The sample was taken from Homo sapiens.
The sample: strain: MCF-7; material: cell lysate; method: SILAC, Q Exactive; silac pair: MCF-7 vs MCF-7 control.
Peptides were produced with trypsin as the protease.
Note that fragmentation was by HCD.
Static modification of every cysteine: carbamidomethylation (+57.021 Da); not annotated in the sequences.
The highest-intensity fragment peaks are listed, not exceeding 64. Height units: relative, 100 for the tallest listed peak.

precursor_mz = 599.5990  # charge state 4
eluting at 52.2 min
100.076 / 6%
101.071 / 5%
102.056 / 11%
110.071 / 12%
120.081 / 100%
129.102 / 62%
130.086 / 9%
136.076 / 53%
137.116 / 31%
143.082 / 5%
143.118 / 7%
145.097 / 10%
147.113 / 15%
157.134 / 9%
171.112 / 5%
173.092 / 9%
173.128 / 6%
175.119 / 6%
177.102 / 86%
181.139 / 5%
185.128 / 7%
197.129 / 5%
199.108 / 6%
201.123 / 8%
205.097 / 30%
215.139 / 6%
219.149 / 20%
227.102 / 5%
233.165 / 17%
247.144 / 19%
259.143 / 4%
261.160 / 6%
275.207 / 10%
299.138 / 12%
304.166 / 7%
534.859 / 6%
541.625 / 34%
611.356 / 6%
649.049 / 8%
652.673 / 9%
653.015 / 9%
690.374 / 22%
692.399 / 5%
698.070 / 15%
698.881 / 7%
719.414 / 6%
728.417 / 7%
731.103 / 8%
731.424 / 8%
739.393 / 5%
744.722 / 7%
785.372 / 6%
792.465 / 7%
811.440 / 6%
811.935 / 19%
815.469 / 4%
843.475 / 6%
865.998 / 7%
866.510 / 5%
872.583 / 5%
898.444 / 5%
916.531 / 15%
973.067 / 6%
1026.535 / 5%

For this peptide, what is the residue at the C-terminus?
The residue is lysine (K).

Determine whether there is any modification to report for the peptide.
Negative.

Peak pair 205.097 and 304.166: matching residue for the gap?
Subtraction gives 99.069, which matches the residue mass of valine (V) (99.068).

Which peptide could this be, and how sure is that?
GFVFITFKEEEPVKKVLEKK [99%]

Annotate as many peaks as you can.
102.06 = immonium E, 120.08 = immonium F, 129.10 = y1-H2O, 130.09 = y1-NH3, 147.11 = y1, 177.10 = a2, 197.13 = PV internal, 199.11 = EP-CO internal, 205.10 = b2, 215.14 = IT internal, 219.15 = FV-CO internal, 227.10 = EP internal, 233.17 = FI-CO internal, 247.14 = FV internal, 261.16 = FI internal, 275.21 = y2, 304.17 = b3, 534.86 = y9²⁺, 611.36 = y15³⁺, 649.05 = y16³⁺, 698.07 = y17³⁺, 719.41 = y12-H2O²⁺, 728.42 = y12²⁺, 731.10 = y18³⁺, 792.47 = y13²⁺, 866.00 = y14²⁺, 872.58 = y7, 916.53 = y15²⁺, 973.07 = y16²⁺

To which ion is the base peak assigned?
m/z 120.081, ion immonium F, the immonium ion of phenylalanine.

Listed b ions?
b2 and b3.

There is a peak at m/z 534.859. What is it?
m/z 534.859 represents y9²⁺, namely the last 9 residues (PVKKVLEKK), charge 2+.

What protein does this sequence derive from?
Heterogeneous nuclear ribonucleoprotein A/B (HNRNPAB, Q99729), residues 196 to 215.